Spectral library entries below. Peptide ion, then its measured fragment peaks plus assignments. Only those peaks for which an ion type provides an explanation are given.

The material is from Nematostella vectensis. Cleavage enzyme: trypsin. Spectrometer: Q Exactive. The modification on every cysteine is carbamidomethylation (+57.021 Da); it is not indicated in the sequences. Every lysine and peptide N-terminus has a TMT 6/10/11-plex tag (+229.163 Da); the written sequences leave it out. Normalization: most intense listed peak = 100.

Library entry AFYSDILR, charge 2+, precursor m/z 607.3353
112.0868 <6%> "Imm-R-NH3"
120.0805 <7%> "Imm-F"
136.0751 <9%> "Imm-Y"
158.0918 <12%> "y1-NH3"
175.1183 <72%> "y1"
199.1796 <4%> "internal IL-CO"
201.1221 <2%> "internal DI-CO"
227.1744 <3%> "internal IL"
229.1173 <2%> "internal DI"
230.1692 <40%> "intact tag"
271.1754 <14%> "y2-NH3"
273.2111 <10%> "a1"
288.2018 <5%> "y2"
301.2059 <19%> "b1"
348.1171 <1%> "internal YSD-H2O"
366.1286 <2%> "internal YSD"
384.2593 <2%> "y3-NH3"
401.2856 <54%> "y3"
420.2793 <5%> "a2"
448.2739 <16%> "b2"
499.2853 <2%> "y4-NH3"
513.1962 <3%> "internal FYSD"
516.3136 <2%> "y4"
583.3427 <3%> "a3"
598.3347 <4%> "precursor-H2O^2"
603.3431 <3%> "y5"
611.3372 <10%> "b3"
680.3593 <3%> "b4-H2O"
698.3672 <7%> "b4"
766.4041 <4%> "y6"
795.3821 <3%> "b5-H2O"
813.3946 <100%> "b5"
898.4846 <4%> "a6"
913.4739 <14%> "y7"
926.4792 <19%> "b6"
Estimated probability: 0.90

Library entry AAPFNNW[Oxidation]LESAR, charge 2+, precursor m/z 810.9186
112.0867 <6%> "Imm-R-NH3"
120.0804 <7%> "Imm-F"
158.0917 <7%> "y1-NH3"
175.1183 <21%> "y1"
230.1693 <100%> "intact tag"
273.2112 <24%> "a1"
301.2060 <55%> "b1"
316.1595 <3%> "y3-NH3"
333.1862 <14%> "y3"
372.2431 <32%> "b2"
730.4057 <5%> "b5"
844.4465 <13%> "b6"
1005.4717 <8%> "y8"
1046.5204 <4%> "b7"
1320.6221 <16%> "y11"
Estimated probability: 0.90